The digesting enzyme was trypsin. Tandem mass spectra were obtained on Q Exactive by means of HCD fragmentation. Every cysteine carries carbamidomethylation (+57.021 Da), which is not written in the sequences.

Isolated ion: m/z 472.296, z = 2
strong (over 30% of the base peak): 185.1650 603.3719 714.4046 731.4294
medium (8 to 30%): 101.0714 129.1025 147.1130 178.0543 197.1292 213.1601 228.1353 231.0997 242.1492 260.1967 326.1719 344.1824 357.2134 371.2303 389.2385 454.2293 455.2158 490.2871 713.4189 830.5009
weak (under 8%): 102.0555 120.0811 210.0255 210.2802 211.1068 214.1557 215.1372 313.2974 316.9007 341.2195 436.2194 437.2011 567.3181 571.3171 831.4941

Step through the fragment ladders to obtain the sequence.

Neutral precursor mass: 942.577 Da, from m/z 472.296 at charge 2+.

y ions in order from the C-terminus, measured from water plus a proton (19.018):
y1 147.1130: +128.0952 = K
y2 260.1967: +113.0837 = L/I
y3 389.2385: +129.0418 = E
y4 490.2871: +101.0486 = T
y5 603.3719: +113.0848 = L/I
y6 731.4294: +128.0575 = Q
y7 830.5009: +99.0715 = V
The gap from the last y ion to the whole peptide (MH+) is 113.08, which corresponds to L/I

b ladder from the N-terminus, baseline proton = 1.007:
b2 213.1601: +212.1528 = perhaps L/I + V (order unknown)
b3 341.2195: +128.0594 = Q

Peptide match IVQLTELK; calc. mass 942.575 Da. Note that the steps do not separate L from I.

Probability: 99%
Matched peaks: 101.0714 -> imm Q, 102.0555 -> imm E, 129.1025 -> y1-H2O, 147.1130 -> y1, 185.1650 -> a2, 197.1292 -> int LT-H2O, 213.1601 -> b2, 214.1557 -> int QL-CO, 215.1372 -> int LT, 228.1353 -> int VQ, 231.0997 -> int TE, 242.1492 -> int QL, 260.1967 -> y2, 326.1719 -> int LTE-H2O, 341.2195 -> b3, 344.1824 -> int LTE, 357.2134 -> y6-H2O^2, 371.2303 -> y3-H2O, 389.2385 -> y3, 490.2871 -> y4, 603.3719 -> y5, 713.4189 -> y6-H2O, 714.4046 -> y6-NH3, 731.4294 -> y6, 830.5009 -> y7